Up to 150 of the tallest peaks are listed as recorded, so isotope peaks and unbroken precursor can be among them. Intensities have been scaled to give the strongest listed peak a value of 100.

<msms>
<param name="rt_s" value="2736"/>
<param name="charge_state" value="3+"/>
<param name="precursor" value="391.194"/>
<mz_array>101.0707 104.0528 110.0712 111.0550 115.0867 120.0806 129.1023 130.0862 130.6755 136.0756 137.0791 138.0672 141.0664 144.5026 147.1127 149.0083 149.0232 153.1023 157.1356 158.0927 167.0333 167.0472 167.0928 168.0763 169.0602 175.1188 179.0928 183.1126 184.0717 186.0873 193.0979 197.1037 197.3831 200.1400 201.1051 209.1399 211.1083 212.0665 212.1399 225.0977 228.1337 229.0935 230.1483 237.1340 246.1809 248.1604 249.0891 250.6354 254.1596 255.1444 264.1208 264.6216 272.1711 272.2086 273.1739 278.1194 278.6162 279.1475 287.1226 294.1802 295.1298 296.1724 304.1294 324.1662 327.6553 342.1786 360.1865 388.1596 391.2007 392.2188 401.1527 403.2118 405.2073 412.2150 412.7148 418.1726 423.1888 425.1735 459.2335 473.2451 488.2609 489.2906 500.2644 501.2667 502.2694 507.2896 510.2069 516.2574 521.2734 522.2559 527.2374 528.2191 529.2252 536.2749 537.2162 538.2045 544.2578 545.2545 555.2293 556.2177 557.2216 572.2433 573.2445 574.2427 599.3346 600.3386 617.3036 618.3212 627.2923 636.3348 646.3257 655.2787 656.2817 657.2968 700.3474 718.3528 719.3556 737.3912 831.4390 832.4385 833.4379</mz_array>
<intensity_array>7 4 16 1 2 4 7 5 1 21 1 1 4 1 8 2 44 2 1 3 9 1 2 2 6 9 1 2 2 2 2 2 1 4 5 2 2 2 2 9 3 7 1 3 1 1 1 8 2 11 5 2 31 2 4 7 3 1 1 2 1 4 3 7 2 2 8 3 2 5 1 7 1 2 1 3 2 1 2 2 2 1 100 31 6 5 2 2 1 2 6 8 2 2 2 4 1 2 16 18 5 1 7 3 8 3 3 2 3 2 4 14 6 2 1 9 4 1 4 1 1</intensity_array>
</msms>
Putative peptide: QGYSHVPMPR
Match confidence: near certain
Share of listed intensity explained: 61%; Backbone bonds with an ion: 8 of 9; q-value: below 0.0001; Observed mass: 1170.560 Da; Residues the ladder does not order: S4-H5
Assigned peaks: 101.0707 -> a1, 104.0528 -> imm(M), 110.0712 -> imm(H), 136.0756 -> imm(Y), 137.0791 -> imm(Y) 13C, 158.0927 -> a2, 168.0763 -> b2-H2O, 169.0602 -> b2-NH3, 175.1188 -> y1, 186.0873 -> b2, 197.1037 -> SH-CO internal, 209.1399 -> HV-CO internal, 225.0977 -> SH internal, 237.1340 -> HV internal, 250.6354 -> y4^2, 254.1596 -> y2-H2O, 255.1444 -> y2-NH3, 272.1711 -> y2, 273.1739 -> y2 13C, 278.1194 -> b5-H2O^2, 287.1226 -> b5^2, 324.1662 -> SHV internal, 327.6553 -> b6-H2O^2, 360.1865 -> y6-NH3^2, 388.1596 -> YSH internal, 403.2118 -> y3, 412.2150 -> y7^2, 412.7148 -> y7^2 13C, 418.1726 -> b4-H2O, 500.2644 -> y4, 501.2667 -> y4 13C, 502.2694 -> y4 13C2, 522.2559 -> y9^2, 555.2293 -> b5-H2O, 556.2177 -> b5-NH3, 557.2216 -> b5-NH3 13C, 573.2445 -> b5, 574.2427 -> b5 13C, 599.3346 -> y5, 600.3386 -> y5 13C, 655.2787 -> b6-NH3, 656.2817 -> b6-NH3 13C

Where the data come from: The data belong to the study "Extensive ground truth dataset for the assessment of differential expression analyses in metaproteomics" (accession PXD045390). Protein cleavage by trypsin. Fragmentation: HCD; instrument: Orbitrap Exploris 480.